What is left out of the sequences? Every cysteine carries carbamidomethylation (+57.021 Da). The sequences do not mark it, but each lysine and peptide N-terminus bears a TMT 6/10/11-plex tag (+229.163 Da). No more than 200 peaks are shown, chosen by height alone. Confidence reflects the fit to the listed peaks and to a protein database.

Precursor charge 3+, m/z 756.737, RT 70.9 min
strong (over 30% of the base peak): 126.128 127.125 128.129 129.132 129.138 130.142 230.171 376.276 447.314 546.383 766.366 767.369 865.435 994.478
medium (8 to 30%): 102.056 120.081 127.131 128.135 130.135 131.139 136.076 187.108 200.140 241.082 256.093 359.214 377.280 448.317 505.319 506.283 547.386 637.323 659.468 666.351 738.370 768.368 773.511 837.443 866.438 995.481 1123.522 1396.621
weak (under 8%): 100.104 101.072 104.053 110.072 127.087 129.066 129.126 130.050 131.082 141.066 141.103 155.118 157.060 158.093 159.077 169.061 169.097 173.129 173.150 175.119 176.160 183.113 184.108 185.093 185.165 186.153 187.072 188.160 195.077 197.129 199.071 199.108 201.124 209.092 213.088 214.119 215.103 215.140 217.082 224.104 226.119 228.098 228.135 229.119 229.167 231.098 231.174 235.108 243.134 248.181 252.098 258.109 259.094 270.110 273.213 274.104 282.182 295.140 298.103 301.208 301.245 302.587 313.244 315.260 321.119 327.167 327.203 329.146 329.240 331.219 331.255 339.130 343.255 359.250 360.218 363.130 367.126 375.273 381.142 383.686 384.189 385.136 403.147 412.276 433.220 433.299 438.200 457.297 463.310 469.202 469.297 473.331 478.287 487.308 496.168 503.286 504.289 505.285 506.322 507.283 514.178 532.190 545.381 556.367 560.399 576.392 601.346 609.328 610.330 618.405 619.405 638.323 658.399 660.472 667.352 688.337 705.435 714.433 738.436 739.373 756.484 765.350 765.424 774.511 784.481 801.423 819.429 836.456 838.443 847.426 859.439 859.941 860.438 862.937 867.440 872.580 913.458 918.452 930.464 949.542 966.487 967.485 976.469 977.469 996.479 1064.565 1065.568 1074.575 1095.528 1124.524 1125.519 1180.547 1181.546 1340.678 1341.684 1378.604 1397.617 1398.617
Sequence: EFMEVEEGTDVNIVAK 0.99
Molecular formula: C94[13C]8H164N20[15N]2O33S; Monoisotopic mass: 2267.1761 Da; Intensity explained: 81%; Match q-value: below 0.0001; Protein match: Titin (Ttn, A2ASS6); Protein's organism: Mus musculus; Order not fixed by the main ion series: T9-D10
Peak annotations:
| m/z | ion |
|---|---|
| 376.28 | y1 |
| 447.31 | y2 |
| 546.38 | y3 |
| 659.47 | y4 |
| 773.51 | y5 |
| 872.58 | y6 |
| 359.21 | b1 |
| 506.28 | b2 |
| 637.32 | b3 |
| 766.37 | b4 |
| 865.44 | b5 |
| 994.48 | b6 |
| 1123.52 | b7 |
| 1180.55 | b8 |
| 1396.62 | b10 |
| 359.25 | y1-NH3 |
| 847.43 | b5-H2O |
| 976.47 | b6-H2O |
| 1378.60 | b10-H2O |
| 331.22 | a1 |
| 478.29 | a2 |
| 609.33 | a3 |
| 738.37 | a4 |
| 837.44 | a5 |
| 966.49 | a6 |
| 1095.53 | a7 |
| 131.08 | GT-CO internal |
| 141.07 | GT-H2O internal |
| 159.08 | GT internal |
| 169.06 | EG-H2O internal |
| 187.07 | EG internal |
| 187.11 | DV-CO internal |
| 199.07 | TD-H2O internal |
| 200.14 | NI-CO internal |
| 201.12 | EV-CO internal |
| 214.12 | VN internal |
| 215.10 | DV internal |
| 217.08 | TD internal |
| 228.14 | NI internal |
| 229.12 | EV internal |
| 231.10 | EE-CO internal |
| 241.08 | EE-H2O internal |
| 256.09 | GTD-H2O internal |
| 259.09 | EE internal |
| 274.10 | GTD internal |
| 327.20 | VNI internal |
| 329.15 | DVN internal |
| 403.15 | EGTD internal |
| 102.06 | imm(E) |
| 104.05 | imm(M) |
| 120.08 | imm(F) |
| 230.17 | whole tag |
| 126.13 | reporter |
| 127.13 | reporter |
| 127.13 | reporter |
| 128.13 | reporter |
| 128.14 | reporter |
| 129.13 | reporter |
| 129.13 | reporter |
| 129.14 | reporter |
| 130.14 | reporter |
| 130.14 | reporter |
| 131.14 | reporter |
| 231.17 | whole tag 13C |
| 360.22 | b1 13C |
| 377.28 | y1 13C |
| 448.32 | y2 13C |
| 507.28 | b2 13C |
| 547.39 | y3 13C |
| 610.33 | a3 13C |
| 638.32 | b3 13C |
| 660.47 | y4 13C |
| 739.37 | a4 13C |
| 767.37 | b4 13C |
| 768.37 | b4 13C2 |
| 774.51 | y5 13C |
| 838.44 | a5 13C |
| 866.44 | b5 13C |
| 867.44 | b5 13C2 |
| 967.49 | a6 13C |
| 977.47 | b6-H2O 13C |
| 995.48 | b6 13C |
| 996.48 | b6 13C2 |
| 1124.52 | b7 13C |
| 1125.52 | b7 13C2 |
| 1181.55 | b8 13C |
| 1397.62 | b10 13C |
| 1398.62 | b10 13C2 |
Likely co-fragmented peptide: LCYVALDFEQEM[Oxidation]ATAASSSSLEK (4+, m/z 756.88): b2 503.29, y2 505.32, y3 618.41, b3 666.35, y4 705.44, b4 765.42, b5 836.46, b6 949.54, b7 1064.57, b9 1340.68

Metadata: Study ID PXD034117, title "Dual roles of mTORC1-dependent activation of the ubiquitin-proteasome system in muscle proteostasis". This one is from Mus musculus. Recorded for this sample: material: skeletal muscle. Cleaved with trypsin. Analysis was carried out on Q Exactive HF.